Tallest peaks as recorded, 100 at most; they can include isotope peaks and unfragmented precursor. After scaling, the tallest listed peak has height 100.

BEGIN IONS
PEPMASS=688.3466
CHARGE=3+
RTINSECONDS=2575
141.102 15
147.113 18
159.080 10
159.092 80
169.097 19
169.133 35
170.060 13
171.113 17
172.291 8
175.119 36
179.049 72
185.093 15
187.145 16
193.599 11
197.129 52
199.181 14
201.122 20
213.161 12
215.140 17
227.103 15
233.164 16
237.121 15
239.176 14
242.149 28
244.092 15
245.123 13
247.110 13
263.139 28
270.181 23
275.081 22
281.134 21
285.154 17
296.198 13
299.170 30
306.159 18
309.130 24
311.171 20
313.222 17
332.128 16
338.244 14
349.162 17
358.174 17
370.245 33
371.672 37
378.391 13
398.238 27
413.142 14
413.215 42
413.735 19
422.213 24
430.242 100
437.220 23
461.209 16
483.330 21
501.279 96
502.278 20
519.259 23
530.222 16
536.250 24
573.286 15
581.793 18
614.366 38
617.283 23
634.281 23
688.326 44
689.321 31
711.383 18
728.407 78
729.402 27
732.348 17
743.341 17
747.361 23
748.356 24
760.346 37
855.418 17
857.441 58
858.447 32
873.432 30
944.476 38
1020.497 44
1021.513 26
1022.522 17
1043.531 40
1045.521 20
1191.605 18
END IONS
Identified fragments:
175.119: y1 +R
430.242: y4 +PAS
501.279: y5 +A
614.366: y6 +L
728.407: y7 +N
857.441: y8 +E
1043.531: y9 +W
309.130: b4
422.213: b5 +L
536.250: b6 +N
760.346: b8 +HS
873.432: b9 +L
437.220: b9(2+)
1020.497: b10 +F
245.123: y2-NH3
413.215: y4-NH3
299.170: y6-NH3(2+)
711.383: y7-NH3
371.672: b8-H2O(2+)
855.418: b9-H2O
281.134: a4
732.348: a8
141.102: internal AP-CO
169.097: internal AP
201.122: internal SL
244.092: internal EN
159.092: immonium W
502.278: y5+i
858.447: y8+i
Best hit: GGGHLNHSLFWENLAPASR [0.99]
Bonds covered: 12 of 18; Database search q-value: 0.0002; From protein: Superoxide dismutase (MMYC01_204721, A0A175W7X9); Residues: 104-122; Protein's organism: Madurella mycetomatis; Termini: one end was not made by the enzyme

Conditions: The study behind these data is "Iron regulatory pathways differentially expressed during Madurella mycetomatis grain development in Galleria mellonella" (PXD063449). The sample comes from Madurella mycetomatis. Experimental condition: strain: MM55; material: mycelia; treatment: iron limitation; time: 7 days; medium: iron-deplete yeast nitrogen base with glucose and glutamine, pH 6.5; extract: SDS lysate, FASP tryptic digest. The proteins had been digested by trypsin. Spectra were acquired by HCD fragmentation; the instrument was Q Exactive.